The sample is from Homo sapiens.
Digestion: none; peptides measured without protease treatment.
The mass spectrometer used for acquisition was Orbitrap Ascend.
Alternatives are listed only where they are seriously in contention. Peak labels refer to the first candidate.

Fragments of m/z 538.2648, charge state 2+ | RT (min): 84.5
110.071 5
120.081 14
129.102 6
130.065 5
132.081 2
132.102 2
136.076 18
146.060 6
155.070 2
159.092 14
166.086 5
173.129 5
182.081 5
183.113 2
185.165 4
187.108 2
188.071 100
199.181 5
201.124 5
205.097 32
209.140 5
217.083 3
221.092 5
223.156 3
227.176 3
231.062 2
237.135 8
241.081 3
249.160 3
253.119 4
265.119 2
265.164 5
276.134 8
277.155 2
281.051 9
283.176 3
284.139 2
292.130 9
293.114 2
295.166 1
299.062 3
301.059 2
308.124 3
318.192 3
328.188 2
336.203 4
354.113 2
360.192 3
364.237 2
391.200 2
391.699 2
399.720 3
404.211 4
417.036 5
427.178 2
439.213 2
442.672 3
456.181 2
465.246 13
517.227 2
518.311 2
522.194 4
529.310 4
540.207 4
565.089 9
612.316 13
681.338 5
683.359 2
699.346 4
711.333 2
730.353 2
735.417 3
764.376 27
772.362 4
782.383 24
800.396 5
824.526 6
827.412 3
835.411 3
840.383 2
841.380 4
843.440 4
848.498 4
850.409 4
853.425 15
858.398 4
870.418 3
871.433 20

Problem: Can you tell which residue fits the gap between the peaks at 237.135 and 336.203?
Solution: A gap of 99.068 fits valine (V), residue mass 99.068.

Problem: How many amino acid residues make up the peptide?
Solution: Peptide length = 9 residues.

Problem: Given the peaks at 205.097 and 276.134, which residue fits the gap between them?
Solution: Observed difference: 71.037. Matching residue: alanine (A). Residue mass: 71.037.

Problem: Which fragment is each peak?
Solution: y1 +W = 205.097 | y2 +A = 276.134 | b2 +HV = 237.135 | b3 +V = 336.203 | b4 +E = 465.246 | b5 +F = 612.316 | b6 +S = 699.346 | b7 +T = 800.396 | b8 +A = 871.433 | b3-H2O = 318.192 | b6-H2O = 681.338 | b7-H2O = 782.383 | b7-H2O^2 = 391.699 | b8-H2O = 853.425 | a2 = 209.140 | a8 = 843.440 | int. VVE = 328.188 | immonium H = 110.071 | immonium F = 120.081 | immonium W = 159.092

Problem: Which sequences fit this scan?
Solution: HVVEFSTAW [confident]

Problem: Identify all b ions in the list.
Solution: b2, b3, b4, b5, b6, b7 and b8.

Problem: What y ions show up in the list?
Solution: y1 and y2.

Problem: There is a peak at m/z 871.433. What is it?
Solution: The peak at m/z 871.433 comes from b8, that is, the first 8 residues (HVVEFSTA), charge 1+.